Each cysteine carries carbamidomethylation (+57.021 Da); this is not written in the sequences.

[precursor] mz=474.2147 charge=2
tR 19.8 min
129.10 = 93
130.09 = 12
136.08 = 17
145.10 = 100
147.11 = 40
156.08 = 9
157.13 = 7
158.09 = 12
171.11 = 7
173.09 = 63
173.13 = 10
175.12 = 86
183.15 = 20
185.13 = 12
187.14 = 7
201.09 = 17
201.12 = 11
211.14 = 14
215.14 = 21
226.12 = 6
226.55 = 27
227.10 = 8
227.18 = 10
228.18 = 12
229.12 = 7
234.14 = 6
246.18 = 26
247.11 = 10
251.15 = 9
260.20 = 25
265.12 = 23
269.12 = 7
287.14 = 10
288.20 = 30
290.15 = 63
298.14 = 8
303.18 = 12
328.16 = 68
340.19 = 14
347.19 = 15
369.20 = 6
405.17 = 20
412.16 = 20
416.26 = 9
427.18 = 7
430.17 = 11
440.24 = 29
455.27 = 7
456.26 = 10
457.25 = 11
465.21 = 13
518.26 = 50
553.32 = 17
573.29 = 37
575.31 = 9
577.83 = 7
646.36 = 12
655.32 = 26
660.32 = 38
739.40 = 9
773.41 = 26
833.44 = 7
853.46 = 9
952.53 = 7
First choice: EYHLDDR
Estimated probability: 0.95
PTMs: none; Calculated monoisotopic mass: 946.4145 Da; Bonds covered: 4 of 6; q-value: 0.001; Order not shown by the fragments: E1-Y2, L4-D5
What each peak is: 175.12 y1, 290.15 y2, 518.26 y4, 655.32 y5, 328.16 y5(2+), 430.17 b3, 158.09 y1-17, 412.16 b3-18, 265.12 a2, 465.21 precursor-18(2+), 136.08 Imm-Y

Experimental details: The sample derives from Fervidobacterium pennivorans DSM 9078. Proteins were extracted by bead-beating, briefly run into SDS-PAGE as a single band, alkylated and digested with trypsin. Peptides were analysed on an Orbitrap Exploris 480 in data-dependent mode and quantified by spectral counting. Peptides were produced with trypsin as the protease. Analysis was carried out on Orbitrap Exploris 480.